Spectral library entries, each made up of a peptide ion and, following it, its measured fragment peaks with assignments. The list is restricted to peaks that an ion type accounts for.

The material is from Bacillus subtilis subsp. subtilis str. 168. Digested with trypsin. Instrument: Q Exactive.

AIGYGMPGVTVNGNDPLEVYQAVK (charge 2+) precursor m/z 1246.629
{129.103, 3} y1-H2O
{136.076, 7} immonium Y
{147.113, 5} y1
{155.082, 6} internal-PG
{185.129, 4} b2
{242.150, 4} b3
{246.181, 4} y2
{254.150, 8} internal-PGV
{278.114, 7} internal-GYG
{317.219, 8} y3
{355.196, 6} internal-PGVT
{445.276, 5} y4
{454.264, 4} internal-PGVTV
{462.236, 4} b5
{565.280, 11} a6
{568.308, 4} internal-PGVTVN
{575.263, 4} b6-H2O
{593.275, 6} b6
{608.342, 15} y5
{707.412, 6} y6
{846.417, 5} b9
{1046.589, 40} y9
{1161.608, 5} y10
{1332.678, 12} y12
{1446.723, 25} y13
{1646.843, 29} y15
{1881.953, 10} y18-H2O
{1899.979, 100} y18
Estimated confidence: confident

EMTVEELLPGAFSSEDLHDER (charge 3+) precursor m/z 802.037
{120.081, 5} immonium F
{155.082, 5} internal-PG
{173.129, 7} internal-TV-CO
{175.119, 3} y1
{201.124, 5} internal-TV
{226.119, 7} internal-PGA
{229.118, 4} internal-VE
{233.096, 10} a2
{243.081, 3} b2-H2O
{243.134, 4} internal-EL
{259.092, 9} internal-EE
{261.090, 8} b2
{304.162, 15} y2
{344.128, 14} b3-H2O
{354.165, 5} internal-EEL-H2O
{358.162, 4} internal-VEE
{362.138, 5} b3
{372.178, 14} internal-EEL
{419.190, 3} y3
{443.198, 8} b4-H2O
{556.250, 4} y4
{669.330, 4} y5
{784.363, 3} y6
{1000.435, 5} y8
{1087.465, 10} y9
{1234.538, 16} y10
{1305.574, 3} y11
{1362.589, 8} y12
{1459.646, 100} y13
{1572.728, 13} y14
Estimated confidence: confident

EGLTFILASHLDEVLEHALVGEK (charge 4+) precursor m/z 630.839
{102.055, 8} a1
{110.072, 23} immonium H
{120.081, 31} immonium F
{129.102, 11} y1-H2O
{130.086, 7} y1-NH3
{147.113, 12} y1
{169.061, 12} b2-H2O
{187.072, 19} b2
{187.144, 6} internal-LT-CO
{199.181, 12} internal-IL-CO
{215.140, 6} internal-LT
{221.129, 37} internal-TF-CO
{225.098, 6} internal-SH
{227.176, 7} internal-IL
{233.165, 24} internal-FI-CO
{249.123, 25} internal-TF
{261.160, 16} internal-FI
{282.145, 11} b3-H2O
{333.178, 14} y3
{383.193, 27} b4-H2O
{432.245, 7} y4
{530.276, 6} y14+++
{616.369, 12} y6
{658.359, 16} y18+++
{753.426, 15} y7
{882.466, 7} y8
{995.544, 10} y9
{1451.772, 10} y13
{1588.825, 11} y14
{1675.864, 40} y15
{1746.899, 73} y16
{1859.990, 100} y17
{2120.126, 16} y19
Estimated confidence: confident